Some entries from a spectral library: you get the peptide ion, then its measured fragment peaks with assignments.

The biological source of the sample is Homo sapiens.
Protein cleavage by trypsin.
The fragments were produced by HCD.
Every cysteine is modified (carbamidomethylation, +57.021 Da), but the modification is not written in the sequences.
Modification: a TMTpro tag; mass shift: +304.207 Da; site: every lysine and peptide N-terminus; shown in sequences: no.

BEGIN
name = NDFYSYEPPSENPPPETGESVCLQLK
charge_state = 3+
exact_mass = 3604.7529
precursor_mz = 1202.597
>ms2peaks
#1 mz 110.072 intensity 11
#2 mz 136.075 intensity 28 [immonium Y]
#3 mz 138.055 intensity 23
#4 mz 175.119 intensity 17
#5 mz 195.113 intensity 16 [PP internal]
#6 mz 227.759 intensity 20
#7 mz 230.172 intensity 19
#8 mz 305.216 intensity 13 [whole tag]
#9 mz 411.186 intensity 21 [EPPS internal]
#10 mz 451.321 intensity 72 [y1]
#11 mz 480.207 intensity 13
#12 mz 497.234 intensity 19
#13 mz 508.204 intensity 14
#14 mz 525.229 intensity 63 [PPSEN internal]
#15 mz 534.285 intensity 42 [b2]
#16 mz 564.404 intensity 36 [y2]
#17 mz 681.354 intensity 39 [b3]
#18 mz 692.465 intensity 24 [y3]
#19 mz 805.550 intensity 13 [y4]
#20 mz 844.416 intensity 39 [b4]
#21 mz 881.470 intensity 39 [y13(2+)]
#22 mz 881.973 intensity 48 [y13(2+) 13C]
#23 mz 882.473 intensity 60 [y13(2+) 13C2]
#24 mz 913.435 intensity 21 [b5-18]
#25 mz 930.000 intensity 28 [y14(2+)]
#26 mz 930.502 intensity 50 [y14(2+) 13C]
#27 mz 931.438 intensity 35 [b5]
#28 mz 965.583 intensity 33 [y5]
#29 mz 1066.518 intensity 17 [a6]
#30 mz 1076.501 intensity 19 [b6-18]
#31 mz 1077.507 intensity 19 [b6-18 13C]
#32 mz 1094.513 intensity 24 [b6]
#33 mz 1152.684 intensity 14
#34 mz 1192.612 intensity 13
#35 mz 1195.564 intensity 11 [a7]
#36 mz 1196.558 intensity 18
#37 mz 1223.553 intensity 89 [b7]
#38 mz 1224.556 intensity 100 [b7 13C]
#39 mz 1665.885 intensity 14
#40 mz 1762.942 intensity 14
END
Reliability: 99%

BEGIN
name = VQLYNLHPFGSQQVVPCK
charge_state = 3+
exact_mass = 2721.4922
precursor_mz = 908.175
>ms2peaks
#1 mz 110.071 intensity 40 [immonium H]
#2 mz 120.081 intensity 4 [immonium F]
#3 mz 136.076 intensity 13 [immonium Y]
#4 mz 217.134 intensity 4
#5 mz 227.756 intensity 7
#6 mz 230.171 intensity 13
#7 mz 233.181 intensity 6
#8 mz 305.214 intensity 18 [whole tag]
#9 mz 376.290 intensity 5 [a1]
#10 mz 404.284 intensity 12 [b1]
#11 mz 404.750 intensity 4
#12 mz 418.300 intensity 7
#13 mz 451.321 intensity 34 [y1]
#14 mz 517.239 intensity 5 [PFGSQ internal]
#15 mz 532.342 intensity 13 [b2]
#16 mz 534.267 intensity 5
#17 mz 547.269 intensity 4
#18 mz 581.364 intensity 4
#19 mz 586.843 intensity 7 [b7(2+)]
#20 mz 611.350 intensity 6 [y2]
#21 mz 635.367 intensity 5 [b8(2+)]
#22 mz 645.299 intensity 11 [PFGSQQ internal]
#23 mz 645.426 intensity 18 [b3]
#24 mz 694.447 intensity 9
#25 mz 707.402 intensity 7
#26 mz 708.403 intensity 100 [y3]
#27 mz 716.374 intensity 5
#28 mz 744.370 intensity 8
#29 mz 748.455 intensity 4
#30 mz 807.457 intensity 18
#31 mz 808.486 intensity 18 [b4]
#32 mz 843.436 intensity 5
#33 mz 844.962 intensity 4 [b12(2+)]
#34 mz 853.472 intensity 4
#35 mz 922.532 intensity 36 [b5]
#36 mz 958.523 intensity 7 [b14(2+)]
#37 mz 1007.622 intensity 6 [a6]
#38 mz 1035.614 intensity 34 [b6]
#39 mz 1144.677 intensity 7 [a7]
#40 mz 1172.673 intensity 17 [b7]
END
Reliability: 99%